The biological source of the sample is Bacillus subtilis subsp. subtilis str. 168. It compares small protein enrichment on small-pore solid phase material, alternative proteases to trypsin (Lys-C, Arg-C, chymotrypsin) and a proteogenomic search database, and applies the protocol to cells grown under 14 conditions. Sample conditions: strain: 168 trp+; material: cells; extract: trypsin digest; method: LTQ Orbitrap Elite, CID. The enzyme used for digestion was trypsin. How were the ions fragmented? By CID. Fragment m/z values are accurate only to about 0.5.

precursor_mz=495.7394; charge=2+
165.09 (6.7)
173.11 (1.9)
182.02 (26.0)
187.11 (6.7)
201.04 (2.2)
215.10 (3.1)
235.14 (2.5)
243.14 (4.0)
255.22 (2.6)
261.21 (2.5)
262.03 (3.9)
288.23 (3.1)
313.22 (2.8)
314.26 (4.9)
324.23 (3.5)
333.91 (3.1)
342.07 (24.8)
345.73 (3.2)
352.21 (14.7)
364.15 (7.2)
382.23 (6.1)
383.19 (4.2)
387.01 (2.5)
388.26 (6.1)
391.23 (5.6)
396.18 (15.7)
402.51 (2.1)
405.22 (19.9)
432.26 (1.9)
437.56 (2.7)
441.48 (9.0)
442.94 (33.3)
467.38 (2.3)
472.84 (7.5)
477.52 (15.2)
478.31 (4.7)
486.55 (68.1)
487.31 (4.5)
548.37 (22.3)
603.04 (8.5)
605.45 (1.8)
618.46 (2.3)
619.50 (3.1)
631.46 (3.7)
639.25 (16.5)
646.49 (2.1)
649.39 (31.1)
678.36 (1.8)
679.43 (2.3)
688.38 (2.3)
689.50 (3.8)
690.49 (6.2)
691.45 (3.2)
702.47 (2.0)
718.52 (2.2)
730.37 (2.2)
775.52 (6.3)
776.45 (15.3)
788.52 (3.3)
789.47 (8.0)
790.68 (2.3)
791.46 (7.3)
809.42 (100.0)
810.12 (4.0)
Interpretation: TIHPVTC(+57.02)Y
Match probability: 0.98
Could also be: none found
Mods: carbamidomethylation on C7
Calculated mass: 989.4641 Da
Explained intensity: 63%
Bond coverage: 5 of 7
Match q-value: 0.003
Precursor neutral mass: 989.464 Da
Termini: one end was not made by the enzyme
Order not shown by the fragments: T1-I2, P4-V5
Fragment ions:
165.09 (6.7) = ?
173.11 (1.9) = ?
182.02 (26.0) = y1
187.11 (6.7) = a2
201.04 (2.2) = ?
215.10 (3.1) = b2
235.14 (2.5) = ?
243.14 (4.0) = ?
255.22 (2.6) = ?
261.21 (2.5) = ?
262.03 (3.9) = ?
288.23 (3.1) = ?
313.22 (2.8) = ?
314.26 (4.9) = ?
324.23 (3.5) = a3
333.91 (3.1) = ?
342.07 (24.8) = y2
345.73 (3.2) = ?
352.21 (14.7) = b3
364.15 (7.2) = ?
382.23 (6.1) = ?
383.19 (4.2) = ?
387.01 (2.5) = ?
388.26 (6.1) = ?
391.23 (5.6) = ?
396.18 (15.7) = b7-18(2+)
402.51 (2.1) = ?
405.22 (19.9) = b7(2+)
432.26 (1.9) = ?
437.56 (2.7) = ?
441.48 (9.0) = ?
442.94 (33.3) = ?
467.38 (2.3) = ?
472.84 (7.5) = ?
477.52 (15.2) = ?
478.31 (4.7) = ?
486.55 (68.1) = precursor-18(2+)
487.31 (4.5) = ?
548.37 (22.3) = b5
603.04 (8.5) = ?
605.45 (1.8) = ?
618.46 (2.3) = ?
619.50 (3.1) = ?
631.46 (3.7) = b6-18
639.25 (16.5) = y5
646.49 (2.1) = ?
649.39 (31.1) = b6
678.36 (1.8) = ?
679.43 (2.3) = ?
688.38 (2.3) = ?
689.50 (3.8) = ?
690.49 (6.2) = ?
691.45 (3.2) = ?
702.47 (2.0) = ?
718.52 (2.2) = ?
730.37 (2.2) = ?
775.52 (6.3) = ?
776.45 (15.3) = y6
788.52 (3.3) = ?
789.47 (8.0) = ?
790.68 (2.3) = ?
791.46 (7.3) = b7-18
809.42 (100.0) = b7
810.12 (4.0) = ?